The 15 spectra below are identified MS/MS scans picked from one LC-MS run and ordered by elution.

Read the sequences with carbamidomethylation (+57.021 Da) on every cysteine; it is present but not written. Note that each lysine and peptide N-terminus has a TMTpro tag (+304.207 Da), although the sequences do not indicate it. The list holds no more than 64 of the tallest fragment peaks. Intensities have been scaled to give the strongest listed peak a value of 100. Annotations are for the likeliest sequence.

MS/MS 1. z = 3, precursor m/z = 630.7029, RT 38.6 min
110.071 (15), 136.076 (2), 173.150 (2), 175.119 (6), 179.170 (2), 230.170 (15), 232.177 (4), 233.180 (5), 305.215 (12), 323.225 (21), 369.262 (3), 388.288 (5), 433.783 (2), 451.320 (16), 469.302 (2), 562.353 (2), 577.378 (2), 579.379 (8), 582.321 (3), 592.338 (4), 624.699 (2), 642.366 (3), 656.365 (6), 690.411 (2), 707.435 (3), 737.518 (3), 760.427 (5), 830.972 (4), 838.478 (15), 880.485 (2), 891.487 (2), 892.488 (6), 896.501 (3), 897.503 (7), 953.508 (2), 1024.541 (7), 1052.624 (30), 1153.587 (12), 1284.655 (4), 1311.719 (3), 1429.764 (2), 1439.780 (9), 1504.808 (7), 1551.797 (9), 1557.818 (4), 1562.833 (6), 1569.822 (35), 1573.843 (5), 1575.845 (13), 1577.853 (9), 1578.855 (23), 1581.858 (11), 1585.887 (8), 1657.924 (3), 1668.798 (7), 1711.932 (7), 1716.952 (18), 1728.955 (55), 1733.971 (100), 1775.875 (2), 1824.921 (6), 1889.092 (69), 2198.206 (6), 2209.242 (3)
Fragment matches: 451.32 is y1, 579.38 is y2, 707.44 is y3, 838.48 is y4, 953.51 is y5, 1024.54 is y6, 1153.59 is y7, 737.52 is b1, 369.26 is b1 2+, 433.78 is b2 2+, 469.30 is b3 2+, 1052.62 is b4, 592.34 is b5 2+, 1311.72 is b6, 656.37 is b6 2+, 1439.78 is b7, 562.35 is y2-NH3, 690.41 is y3-NH3, 624.70 is precursor-H2O 3+, 305.22 is whole tag
Top hit: KEADMQQK, 99%
Formula: C63[13C]21H143N15[15N]6O24S; Precursor error: +0.3 ppm; Precursor neutral mass: 1889.087 Da

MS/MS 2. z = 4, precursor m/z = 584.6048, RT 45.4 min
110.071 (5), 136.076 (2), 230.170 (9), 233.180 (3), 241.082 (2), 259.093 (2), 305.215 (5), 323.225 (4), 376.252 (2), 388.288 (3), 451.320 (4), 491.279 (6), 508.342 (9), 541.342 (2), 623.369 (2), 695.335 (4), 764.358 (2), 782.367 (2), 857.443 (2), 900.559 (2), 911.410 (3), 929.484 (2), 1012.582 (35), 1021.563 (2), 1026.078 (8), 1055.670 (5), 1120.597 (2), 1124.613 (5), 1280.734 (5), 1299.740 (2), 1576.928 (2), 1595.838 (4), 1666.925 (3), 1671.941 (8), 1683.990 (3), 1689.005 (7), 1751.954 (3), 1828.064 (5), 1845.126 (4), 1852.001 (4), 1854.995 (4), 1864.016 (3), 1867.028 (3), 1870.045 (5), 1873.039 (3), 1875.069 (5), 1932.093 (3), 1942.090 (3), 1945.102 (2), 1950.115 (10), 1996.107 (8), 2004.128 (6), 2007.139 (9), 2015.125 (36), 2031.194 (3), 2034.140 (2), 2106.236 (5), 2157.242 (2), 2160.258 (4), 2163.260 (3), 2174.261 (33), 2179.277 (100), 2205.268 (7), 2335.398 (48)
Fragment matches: 451.32 is y1, 508.34 is y2, 623.37 is y3, 1055.67 is y4, 1299.74 is y6, 1845.13 is y8, 376.25 is b1, 491.28 is b2, 1280.73 is b6, 1828.06 is b8, 2335.40 is precursor, 305.22 is whole tag
Top hit: ADIKEDKDGK, 90%
Formula: C78[13C]28H179N17[15N]8O31; Precursor error: -0.0 ppm; Precursor neutral mass: 2334.390 Da

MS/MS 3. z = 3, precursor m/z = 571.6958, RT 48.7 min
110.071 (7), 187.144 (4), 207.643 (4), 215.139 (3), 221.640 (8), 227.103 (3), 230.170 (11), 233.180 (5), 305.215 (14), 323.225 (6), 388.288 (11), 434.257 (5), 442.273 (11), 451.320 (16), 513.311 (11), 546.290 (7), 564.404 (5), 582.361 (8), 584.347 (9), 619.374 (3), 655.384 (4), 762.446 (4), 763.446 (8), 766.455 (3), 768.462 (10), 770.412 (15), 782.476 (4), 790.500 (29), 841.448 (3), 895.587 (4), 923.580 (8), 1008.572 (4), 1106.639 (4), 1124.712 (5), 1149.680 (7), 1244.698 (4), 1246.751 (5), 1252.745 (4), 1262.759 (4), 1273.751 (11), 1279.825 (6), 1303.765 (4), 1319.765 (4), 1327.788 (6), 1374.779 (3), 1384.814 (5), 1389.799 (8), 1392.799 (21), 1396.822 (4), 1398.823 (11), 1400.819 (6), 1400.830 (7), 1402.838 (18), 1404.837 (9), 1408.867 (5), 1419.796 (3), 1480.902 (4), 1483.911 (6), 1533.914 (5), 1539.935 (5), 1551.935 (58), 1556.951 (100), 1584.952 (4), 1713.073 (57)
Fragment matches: 451.32 is y1, 564.40 is y2, 790.50 is y4, 1279.83 is y6, 434.26 is b1, 923.58 is b3, 1149.68 is b5, 1262.76 is b6, 895.59 is a3, 1713.07 is precursor, 305.22 is whole tag
Top hit: EGKPELK, 90%
Formula: C59[13C]21H136N12[15N]6O21; Precursor error: +0.1 ppm; Source protein: Formin-binding protein 1 (Fnbp1, Q8R511); Location: 305-311; Precursor neutral mass: 1712.066 Da

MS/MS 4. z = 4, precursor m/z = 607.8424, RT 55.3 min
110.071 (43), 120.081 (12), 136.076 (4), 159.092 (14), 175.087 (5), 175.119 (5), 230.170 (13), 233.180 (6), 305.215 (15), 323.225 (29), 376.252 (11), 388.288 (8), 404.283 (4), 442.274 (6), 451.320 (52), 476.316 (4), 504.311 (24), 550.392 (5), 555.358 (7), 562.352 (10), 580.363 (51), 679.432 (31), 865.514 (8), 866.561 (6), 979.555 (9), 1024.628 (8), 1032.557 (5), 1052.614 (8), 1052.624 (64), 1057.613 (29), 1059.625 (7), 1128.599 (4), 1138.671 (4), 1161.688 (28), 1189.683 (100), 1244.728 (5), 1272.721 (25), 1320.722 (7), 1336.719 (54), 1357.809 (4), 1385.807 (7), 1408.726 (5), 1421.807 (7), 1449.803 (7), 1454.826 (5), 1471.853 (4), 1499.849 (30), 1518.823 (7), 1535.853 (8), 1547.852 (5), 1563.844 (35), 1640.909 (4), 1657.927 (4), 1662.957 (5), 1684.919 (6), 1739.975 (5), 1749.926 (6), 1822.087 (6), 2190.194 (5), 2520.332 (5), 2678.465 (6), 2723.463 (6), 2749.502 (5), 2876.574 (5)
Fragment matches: 451.32 is y1, 580.36 is y2, 679.43 is y3, 865.51 is y4, 979.56 is y5, 866.56 is b2, 1052.62 is b4, 1189.68 is b5, 1336.72 is b6, 1449.80 is b7, 1563.84 is b8, 1749.93 is b9, 562.35 is y2-H2O, 1272.72 is b6-CH4SO, 1385.81 is b7-CH4SO, 1499.85 is b8-CH4SO, 1024.63 is a4, 1161.69 is a5, 1421.81 is a7, 1535.85 is a8, 110.07 is H immonium, 159.09 is W immonium, 305.22 is whole tag
Top hit: KEGEHM(+15.99)INWVEK, 99%
Formula: C90[13C]21H177N21[15N]6O30S; Precursor error: +0.1 ppm; Precursor neutral mass: 2427.340 Da

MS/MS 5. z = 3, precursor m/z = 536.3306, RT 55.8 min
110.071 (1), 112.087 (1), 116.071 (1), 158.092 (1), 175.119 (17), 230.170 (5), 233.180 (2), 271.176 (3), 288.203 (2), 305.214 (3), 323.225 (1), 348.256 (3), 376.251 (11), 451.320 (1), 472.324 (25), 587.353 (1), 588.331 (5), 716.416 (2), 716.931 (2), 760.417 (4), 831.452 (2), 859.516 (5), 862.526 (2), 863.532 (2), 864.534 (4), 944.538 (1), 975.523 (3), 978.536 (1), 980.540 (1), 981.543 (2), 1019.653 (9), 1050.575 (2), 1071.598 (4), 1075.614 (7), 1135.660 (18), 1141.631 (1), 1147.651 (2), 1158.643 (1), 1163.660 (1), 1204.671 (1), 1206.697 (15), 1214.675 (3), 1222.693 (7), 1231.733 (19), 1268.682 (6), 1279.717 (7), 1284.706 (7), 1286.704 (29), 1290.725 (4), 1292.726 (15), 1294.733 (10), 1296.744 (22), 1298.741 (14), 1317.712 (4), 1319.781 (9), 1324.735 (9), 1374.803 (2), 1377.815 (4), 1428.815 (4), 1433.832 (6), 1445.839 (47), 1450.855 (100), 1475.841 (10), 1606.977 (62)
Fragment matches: 175.12 is y1, 288.20 is y2, 472.32 is y4, 587.35 is y5, 1019.65 is y6, 1231.73 is y8, 376.25 is b1, 588.33 is b3, 1135.66 is b5, 1206.70 is b6, 1319.78 is b7, 716.93 is b8 2+, 158.09 is y1-NH3, 271.18 is y2-NH3, 348.26 is a1, 1606.98 is precursor, 760.42 is int(PDKD), 831.45 is int(PDKDA), 944.54 is int(PDKDAI), 112.09 is R-NH3 immonium, 305.21 is whole tag
Top hit: APDKDAILR, 99%
Formula: C59[13C]14H125N15[15N]4O20; Precursor error: +0.0 ppm; Precursor neutral mass: 1605.970 Da

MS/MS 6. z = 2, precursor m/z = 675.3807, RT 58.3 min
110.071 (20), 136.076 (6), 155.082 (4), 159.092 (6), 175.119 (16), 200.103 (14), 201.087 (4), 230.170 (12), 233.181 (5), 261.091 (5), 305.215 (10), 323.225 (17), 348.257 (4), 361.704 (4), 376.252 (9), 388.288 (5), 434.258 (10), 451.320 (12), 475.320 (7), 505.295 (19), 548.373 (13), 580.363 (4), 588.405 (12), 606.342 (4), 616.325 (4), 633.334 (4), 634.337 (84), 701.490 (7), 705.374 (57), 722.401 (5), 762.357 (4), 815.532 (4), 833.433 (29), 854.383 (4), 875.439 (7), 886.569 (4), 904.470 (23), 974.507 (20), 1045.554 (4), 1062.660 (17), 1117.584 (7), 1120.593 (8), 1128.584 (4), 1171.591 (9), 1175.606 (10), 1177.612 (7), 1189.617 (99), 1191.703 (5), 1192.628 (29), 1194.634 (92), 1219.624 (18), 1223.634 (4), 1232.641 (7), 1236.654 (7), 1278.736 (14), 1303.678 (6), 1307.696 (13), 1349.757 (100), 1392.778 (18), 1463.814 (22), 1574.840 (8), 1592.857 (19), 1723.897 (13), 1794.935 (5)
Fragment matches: 175.12 is y1, 762.36 is y6, 875.44 is y7, 974.51 is y8, 376.25 is b1, 475.32 is b2, 588.41 is b3, 701.49 is b4, 815.53 is b5, 886.57 is b6, 348.26 is a1, 1349.76 is precursor, 305.22 is whole tag
Top hit: AVLINACER, 90%
Formula: C51[13C]7H101N15[15N]2O17S; Precursor error: +0.8 ppm; Source protein: Transmembrane protein 59-like (Tmem59l, Q5HZE8); Location: 64-72; Precursor neutral mass: 1348.747 Da

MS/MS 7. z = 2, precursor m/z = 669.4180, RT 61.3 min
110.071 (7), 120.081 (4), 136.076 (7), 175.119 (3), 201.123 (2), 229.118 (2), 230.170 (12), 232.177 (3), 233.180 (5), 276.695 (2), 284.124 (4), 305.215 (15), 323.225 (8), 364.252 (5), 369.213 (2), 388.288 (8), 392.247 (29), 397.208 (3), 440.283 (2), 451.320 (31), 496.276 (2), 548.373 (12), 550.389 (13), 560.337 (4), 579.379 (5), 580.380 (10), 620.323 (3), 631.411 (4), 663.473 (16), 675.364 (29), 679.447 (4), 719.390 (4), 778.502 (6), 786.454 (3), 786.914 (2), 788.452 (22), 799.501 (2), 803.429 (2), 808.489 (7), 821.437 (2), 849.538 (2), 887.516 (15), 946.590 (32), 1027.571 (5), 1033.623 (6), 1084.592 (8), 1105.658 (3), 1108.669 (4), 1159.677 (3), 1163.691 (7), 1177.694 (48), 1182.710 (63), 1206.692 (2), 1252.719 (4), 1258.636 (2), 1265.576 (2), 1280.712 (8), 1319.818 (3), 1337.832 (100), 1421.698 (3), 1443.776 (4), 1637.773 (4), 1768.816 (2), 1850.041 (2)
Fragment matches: 451.32 is y1, 550.39 is y2, 663.47 is y3, 778.50 is y4, 849.54 is y5, 946.59 is y6, 392.25 is b1, 560.34 is b3, 675.36 is b4, 788.45 is b5, 887.52 is b6, 364.25 is a1, 1337.83 is precursor, 284.12 is int(PAD), 397.21 is int(PADI), 496.28 is int(PADIV), 305.22 is whole tag
Top hit: SPADIVK, 99%
Formula: C48[13C]14H106N10[15N]4O17; Precursor error: +0.2 ppm; Source protein: Calcium binding protein 39 (Cab39, D3ZJ77); Location: 11-17; Precursor neutral mass: 1336.821 Da

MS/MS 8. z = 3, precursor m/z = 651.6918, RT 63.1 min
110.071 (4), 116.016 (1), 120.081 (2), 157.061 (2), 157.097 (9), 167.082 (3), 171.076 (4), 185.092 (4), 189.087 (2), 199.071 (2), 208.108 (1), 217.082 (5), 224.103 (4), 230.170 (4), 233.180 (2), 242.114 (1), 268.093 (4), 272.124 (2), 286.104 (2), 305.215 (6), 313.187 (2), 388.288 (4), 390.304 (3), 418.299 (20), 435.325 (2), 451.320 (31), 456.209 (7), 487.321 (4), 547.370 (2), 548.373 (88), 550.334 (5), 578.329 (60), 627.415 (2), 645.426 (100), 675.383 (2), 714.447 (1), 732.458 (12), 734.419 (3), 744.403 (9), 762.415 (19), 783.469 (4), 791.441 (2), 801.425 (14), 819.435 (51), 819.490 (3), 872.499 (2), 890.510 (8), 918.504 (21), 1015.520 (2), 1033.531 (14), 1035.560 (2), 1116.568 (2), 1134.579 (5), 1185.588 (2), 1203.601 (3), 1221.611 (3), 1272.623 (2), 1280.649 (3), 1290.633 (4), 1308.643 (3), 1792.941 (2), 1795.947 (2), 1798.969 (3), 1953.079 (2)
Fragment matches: 451.32 is y1, 548.37 is y2, 645.43 is y3, 732.46 is y4, 819.49 is y5, 1035.56 is y7, 418.30 is b1, 578.33 is b2, 675.38 is b3, 762.42 is b4, 819.44 is b5, 918.50 is b6, 1033.53 is b7, 1134.58 is b8, 1221.61 is b9, 1308.64 is b10, 627.42 is y3-H2O, 714.45 is y4-H2O, 744.40 is b4-H2O, 801.43 is b5-H2O, 1015.52 is b7-H2O, 1116.57 is b8-H2O, 1203.60 is b9-H2O, 1290.63 is b10-H2O, 390.30 is a1, 550.33 is a2, 734.42 is a4, 791.44 is a5, 890.51 is a6, 1280.65 is a10, 157.10 is int(GV), 167.08 is int(PS-H2O), 171.08 is int(TS-H2O), 185.09 is int(PS), 189.09 is int(TS), 199.07 is int(DT-H2O), 217.08 is int(DT), 224.10 is int(PSG-H2O), 242.11 is int(PSG), 272.12 is int(GVD), 456.21 is int(PSGVD), 305.22 is whole tag
Top hit: LCPSGVDTSSPPK, 99%
Formula: C72[13C]14H143N17[15N]4O27S; Precursor error: +0.1 ppm; Precursor neutral mass: 1952.054 Da

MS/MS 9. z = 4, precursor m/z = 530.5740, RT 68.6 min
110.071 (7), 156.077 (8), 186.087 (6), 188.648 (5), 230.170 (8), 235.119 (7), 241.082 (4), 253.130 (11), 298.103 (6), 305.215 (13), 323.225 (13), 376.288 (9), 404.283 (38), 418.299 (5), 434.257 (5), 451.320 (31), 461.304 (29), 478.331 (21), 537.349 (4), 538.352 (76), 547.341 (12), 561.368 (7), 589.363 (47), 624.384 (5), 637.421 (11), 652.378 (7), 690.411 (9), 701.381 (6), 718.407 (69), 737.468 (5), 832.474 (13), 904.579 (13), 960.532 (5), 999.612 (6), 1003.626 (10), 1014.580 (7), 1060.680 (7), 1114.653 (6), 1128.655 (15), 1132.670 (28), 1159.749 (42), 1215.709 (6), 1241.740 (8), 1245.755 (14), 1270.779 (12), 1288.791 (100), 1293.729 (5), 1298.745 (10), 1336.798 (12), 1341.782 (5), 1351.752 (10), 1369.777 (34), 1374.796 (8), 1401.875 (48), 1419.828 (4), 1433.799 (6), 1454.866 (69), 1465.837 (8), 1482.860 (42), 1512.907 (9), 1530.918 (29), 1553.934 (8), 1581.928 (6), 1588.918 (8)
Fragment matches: 451.32 is y1, 538.35 is y2, 637.42 is y3, 904.58 is y6, 1060.68 is y7, 1159.75 is y8, 1288.79 is y9, 1401.88 is y10, 1530.92 is y11, 404.28 is b1, 461.30 is b2, 589.36 is b3, 718.41 is b4, 960.53 is b6, 1215.71 is b8, 1369.78 is b10, 1482.86 is b11, 1581.93 is b12, 1270.78 is y9-H2O, 1512.91 is y11-H2O, 701.38 is b4-NH3, 1465.84 is b11-NH3, 376.29 is a1, 561.37 is a3, 690.41 is a4, 1341.78 is a10, 1454.87 is a11, 1553.93 is a12, 186.09 is int(GQ), 305.22 is whole tag
Top hit: VGQEIEVRPGIVSK, 99%
Formula: C82[13C]14H165N21[15N]4O27; Precursor error: +0.5 ppm; Precursor neutral mass: 2118.267 Da

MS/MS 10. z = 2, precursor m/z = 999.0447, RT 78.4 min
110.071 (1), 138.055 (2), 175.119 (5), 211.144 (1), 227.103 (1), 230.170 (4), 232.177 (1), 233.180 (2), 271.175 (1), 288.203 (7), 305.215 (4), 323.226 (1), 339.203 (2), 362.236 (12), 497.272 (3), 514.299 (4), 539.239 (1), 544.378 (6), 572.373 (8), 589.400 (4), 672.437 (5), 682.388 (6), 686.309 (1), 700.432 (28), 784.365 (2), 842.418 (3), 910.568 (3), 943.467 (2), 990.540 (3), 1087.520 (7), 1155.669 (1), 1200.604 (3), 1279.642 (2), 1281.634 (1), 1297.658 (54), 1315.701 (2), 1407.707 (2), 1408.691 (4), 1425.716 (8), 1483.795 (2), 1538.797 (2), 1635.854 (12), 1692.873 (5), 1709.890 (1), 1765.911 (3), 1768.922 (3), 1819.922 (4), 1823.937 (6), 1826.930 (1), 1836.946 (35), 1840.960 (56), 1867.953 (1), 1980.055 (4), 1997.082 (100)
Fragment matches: 175.12 is y1, 288.20 is y2, 514.30 is y4, 682.39 is y6, 842.42 is y7, 943.47 is y8, 1087.52 is y10, 1200.60 is y11, 1297.66 is y12, 1425.72 is y13, 1538.80 is y14, 1635.85 is y15, 362.24 is b1, 572.37 is b3, 700.43 is b4, 910.57 is b6, 1155.67 is b9, 1315.70 is b10, 1483.80 is b12, 1709.89 is b14, 271.18 is y2-NH3, 497.27 is y4-NH3, 1279.64 is y12-H2O, 1407.71 is y13-H2O, 1408.69 is y13-NH3, 1692.87 is b14-NH3, 544.38 is a3, 672.44 is a4, 1997.08 is precursor, 211.14 is int(PL), 227.10 is int(PE), 339.20 is int(PLQ), 305.22 is whole tag
Top hit: GPLQPLSGTCPAPEIR, 99%
Formula: C81[13C]7H146N22[15N]2O26S; Precursor error: +0.6 ppm; Precursor neutral mass: 1996.075 Da

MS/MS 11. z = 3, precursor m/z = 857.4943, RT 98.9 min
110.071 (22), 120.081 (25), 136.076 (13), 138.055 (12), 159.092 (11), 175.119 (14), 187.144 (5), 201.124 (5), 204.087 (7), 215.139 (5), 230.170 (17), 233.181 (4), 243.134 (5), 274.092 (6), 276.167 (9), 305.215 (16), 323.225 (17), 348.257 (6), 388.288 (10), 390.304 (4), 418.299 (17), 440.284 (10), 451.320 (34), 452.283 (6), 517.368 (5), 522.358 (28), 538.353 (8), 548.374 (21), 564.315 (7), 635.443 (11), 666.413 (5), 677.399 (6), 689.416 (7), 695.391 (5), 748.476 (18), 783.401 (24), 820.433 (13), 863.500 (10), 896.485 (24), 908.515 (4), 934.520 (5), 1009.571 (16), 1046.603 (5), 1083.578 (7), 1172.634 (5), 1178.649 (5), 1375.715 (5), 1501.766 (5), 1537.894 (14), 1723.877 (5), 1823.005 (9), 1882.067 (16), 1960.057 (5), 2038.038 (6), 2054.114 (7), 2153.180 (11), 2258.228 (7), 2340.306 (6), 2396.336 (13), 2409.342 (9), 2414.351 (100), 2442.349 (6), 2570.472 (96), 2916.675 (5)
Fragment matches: 175.12 is y1, 748.48 is y6, 863.50 is y7, 1882.07 is y13, 2054.11 is y15, 2153.18 is y16, 418.30 is b1, 517.37 is b2, 689.42 is b4, 1823.01 is b11, 390.30 is a1, 2570.47 is precursor, 120.08 is F immonium, 305.22 is whole tag
Top hit: IVGDEQLTKDDISIFLR, 90%
Formula: C103[13C]14H194N24[15N]4O35; Precursor error: -0.1 ppm; Source protein: Ataxin-10 (Atxn10, Q9ER24); Location: 254-270; Precursor neutral mass: 2569.461 Da

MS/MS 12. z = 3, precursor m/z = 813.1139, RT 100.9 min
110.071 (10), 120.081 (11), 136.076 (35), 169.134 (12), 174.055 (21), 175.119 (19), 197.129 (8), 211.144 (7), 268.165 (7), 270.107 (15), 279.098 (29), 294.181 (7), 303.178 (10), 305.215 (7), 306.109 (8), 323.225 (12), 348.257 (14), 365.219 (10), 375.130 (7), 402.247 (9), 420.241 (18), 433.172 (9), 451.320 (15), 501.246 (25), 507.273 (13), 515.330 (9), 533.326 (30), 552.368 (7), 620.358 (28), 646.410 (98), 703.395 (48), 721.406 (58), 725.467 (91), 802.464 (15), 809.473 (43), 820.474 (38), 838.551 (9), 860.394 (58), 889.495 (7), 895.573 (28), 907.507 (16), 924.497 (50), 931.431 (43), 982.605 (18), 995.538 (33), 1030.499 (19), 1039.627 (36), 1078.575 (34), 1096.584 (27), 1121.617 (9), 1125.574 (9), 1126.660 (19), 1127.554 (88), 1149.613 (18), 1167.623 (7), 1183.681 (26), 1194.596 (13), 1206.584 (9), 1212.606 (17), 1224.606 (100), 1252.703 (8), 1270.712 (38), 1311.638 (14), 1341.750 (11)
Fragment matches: 175.12 is y1, 303.18 is y2, 402.25 is y3, 515.33 is y4, 725.47 is y6, 838.55 is y7, 895.57 is y8, 982.61 is y9, 1039.63 is y10, 1126.66 is y11, 1183.68 is y12, 1270.71 is y13, 1341.75 is y14, 420.24 is b1, 533.33 is b2, 646.41 is b3, 809.47 is b4, 924.50 is b5, 995.54 is b6, 1096.58 is b7, 1167.62 is b8, 1252.70 is y13-H2O, 1078.58 is b7-H2O, 1149.61 is b8-H2O, 211.14 is int(LP), 268.17 is int(GLP), 279.10 is int(YD), 136.08 is Y immonium, 305.22 is whole tag
Top hit: DLIYDATASGSGSGLPLLVQR, 99%
Formula: C101[13C]7H178N26[15N]2O35; Precursor error: +0.6 ppm; Source protein: Activin receptor type-1C (Acvr1c, F1LQM3); Location: 169-189; Precursor neutral mass: 2436.320 Da

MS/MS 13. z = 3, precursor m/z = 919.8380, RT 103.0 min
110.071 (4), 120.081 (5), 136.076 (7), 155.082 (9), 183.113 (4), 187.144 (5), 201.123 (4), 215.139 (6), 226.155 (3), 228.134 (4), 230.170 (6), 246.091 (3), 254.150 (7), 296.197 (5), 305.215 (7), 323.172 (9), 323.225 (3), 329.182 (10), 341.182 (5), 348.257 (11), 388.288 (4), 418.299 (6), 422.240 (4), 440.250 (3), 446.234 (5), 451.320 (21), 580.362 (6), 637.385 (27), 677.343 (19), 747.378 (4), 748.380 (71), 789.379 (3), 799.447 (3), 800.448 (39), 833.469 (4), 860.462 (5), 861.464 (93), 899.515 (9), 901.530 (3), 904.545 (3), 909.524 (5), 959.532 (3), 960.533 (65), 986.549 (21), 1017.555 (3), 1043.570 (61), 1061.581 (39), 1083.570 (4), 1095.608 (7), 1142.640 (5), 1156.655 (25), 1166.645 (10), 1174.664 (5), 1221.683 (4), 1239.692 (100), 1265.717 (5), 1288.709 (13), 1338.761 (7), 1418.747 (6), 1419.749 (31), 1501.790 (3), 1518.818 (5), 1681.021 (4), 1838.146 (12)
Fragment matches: 451.32 is y1, 580.36 is y2, 637.39 is y3, 800.45 is y4, 899.52 is y5, 986.55 is y6, 1142.64 is y8, 1239.69 is y9, 1338.76 is y10, 677.34 is b4, 748.38 is b5, 861.46 is b6, 960.53 is b7, 1061.58 is b8, 1174.66 is b9, 1288.71 is b10, 1419.75 is b11, 1518.82 is b12, 1221.68 is y9-H2O, 1043.57 is b8-H2O, 1156.66 is b9-H2O, 1501.79 is b12-NH3, 833.47 is a6, 155.08 is int(PG), 183.11 is int(VT-H2O), 187.14 is int(TL-CO), 201.12 is int(VT), 215.14 is int(TL), 228.13 is int(LN), 246.09 is int(NM), 254.15 is int(VPG), 329.18 is int(TLN), 341.18 is int(PGVS), 440.25 is int(PGVSV), 136.08 is Y immonium, 305.22 is whole tag
Top hit: GAEDALVTLNMVPGVSVYGEK, 99%
Formula: C110[13C]14H203N25[15N]4O38S; Precursor error: +0.2 ppm; Source protein: RCG32973 (Fbll1, A6HDI9); Location: 103-123; Precursor neutral mass: 2756.492 Da

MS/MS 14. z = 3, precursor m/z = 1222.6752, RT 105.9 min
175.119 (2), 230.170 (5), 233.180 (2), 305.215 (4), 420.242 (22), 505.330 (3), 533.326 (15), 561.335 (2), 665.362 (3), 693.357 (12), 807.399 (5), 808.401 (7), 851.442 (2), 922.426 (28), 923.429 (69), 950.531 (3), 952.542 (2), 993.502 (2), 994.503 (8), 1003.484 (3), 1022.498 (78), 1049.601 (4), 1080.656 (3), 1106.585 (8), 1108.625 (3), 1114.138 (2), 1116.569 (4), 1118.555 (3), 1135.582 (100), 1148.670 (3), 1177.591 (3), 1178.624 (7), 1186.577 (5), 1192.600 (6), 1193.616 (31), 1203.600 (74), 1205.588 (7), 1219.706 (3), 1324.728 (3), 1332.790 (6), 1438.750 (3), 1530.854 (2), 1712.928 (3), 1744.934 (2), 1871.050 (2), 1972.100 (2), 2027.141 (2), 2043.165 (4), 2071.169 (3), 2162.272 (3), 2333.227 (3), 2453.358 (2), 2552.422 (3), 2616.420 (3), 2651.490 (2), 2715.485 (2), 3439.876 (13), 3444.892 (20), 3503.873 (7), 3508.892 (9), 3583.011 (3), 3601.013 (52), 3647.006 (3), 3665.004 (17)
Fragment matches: 175.12 is y1, 561.34 is y5, 950.53 is y8, 1049.60 is y9, 1148.67 is y10, 1219.71 is y11, 1332.79 is y12, 1114.14 is y17 2+, 1080.66 is b4, 1324.73 is b6, 1530.85 is y14-CH4SO, 305.22 is whole tag
Top hit: VKEDEDDKTVM(+15.99)DLAVVLFETATLR, 90%
Formula: C143[13C]21H272N32[15N]6O52S; Precursor error: -0.5 ppm; Source protein: Endoplasmin (Hsp90b1, Q66HD0); Location: 701-724; Precursor neutral mass: 3665.004 Da

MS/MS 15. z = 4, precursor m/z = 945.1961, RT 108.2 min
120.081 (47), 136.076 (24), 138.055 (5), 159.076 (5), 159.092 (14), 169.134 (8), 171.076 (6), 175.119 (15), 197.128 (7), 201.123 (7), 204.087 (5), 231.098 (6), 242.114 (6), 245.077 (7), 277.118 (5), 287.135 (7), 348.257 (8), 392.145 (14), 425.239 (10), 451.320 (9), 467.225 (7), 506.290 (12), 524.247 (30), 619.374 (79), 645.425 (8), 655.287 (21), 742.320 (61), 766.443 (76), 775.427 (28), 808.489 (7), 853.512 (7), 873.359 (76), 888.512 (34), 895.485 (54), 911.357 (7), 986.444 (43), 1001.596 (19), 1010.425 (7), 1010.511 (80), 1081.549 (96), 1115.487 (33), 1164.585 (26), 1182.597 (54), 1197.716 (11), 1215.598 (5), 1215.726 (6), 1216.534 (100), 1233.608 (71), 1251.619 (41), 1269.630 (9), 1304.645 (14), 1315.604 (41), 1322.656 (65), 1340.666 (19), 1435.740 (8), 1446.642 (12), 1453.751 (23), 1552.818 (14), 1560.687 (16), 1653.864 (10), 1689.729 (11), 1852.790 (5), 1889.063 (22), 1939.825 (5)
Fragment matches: 175.12 is y1, 467.23 is y3, 524.25 is y4, 655.29 is y5, 742.32 is y6, 873.36 is y7, 986.44 is y8, 1115.49 is y9, 1216.53 is y10, 1315.60 is y11, 1446.64 is y12, 1560.69 is y13, 1689.73 is y14, 1852.79 is y15, 1939.83 is y16, 506.29 is b2, 619.37 is b3, 766.44 is b4, 895.49 is b5, 1010.51 is b6, 1081.55 is b7, 1182.60 is b8, 1269.63 is b9, 1340.67 is b10, 1453.75 is b11, 1552.82 is b12, 1653.86 is b13, 287.14 is y2-NH3, 1164.59 is b8-H2O, 1251.62 is b9-H2O, 1322.66 is b10-H2O, 1435.74 is b11-H2O, 159.08 is int(SA), 201.12 is int(VT), 231.10 is int(TE), 245.08 is int(ED), 277.12 is int(FE), 392.15 is int(FED), 120.08 is F immonium, 136.08 is Y immonium
Top hit: SNLFEDATSALVTGQSYENMVTEIMSMGYER, 99%
Formula: C155[13C]7H254N38[15N]2O57S3; Precursor error: +0.2 ppm; Source protein: UV excision repair protein RAD23 homolog B (Rad23b, Q4KMA2); Location: 174-204; Precursor neutral mass: 3776.755 Da

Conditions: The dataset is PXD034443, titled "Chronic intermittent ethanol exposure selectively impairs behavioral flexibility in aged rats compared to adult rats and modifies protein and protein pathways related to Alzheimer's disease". The sample was obtained from Rattus norvegicus. The sample: material: hippocampus; time: young adult (8 weeks old at start); tmt mix: ethanol gavage and water gavage rats; fraction: 5. The proteins underwent trypsin digestion. The instrument in this experiment was Q Exactive HF.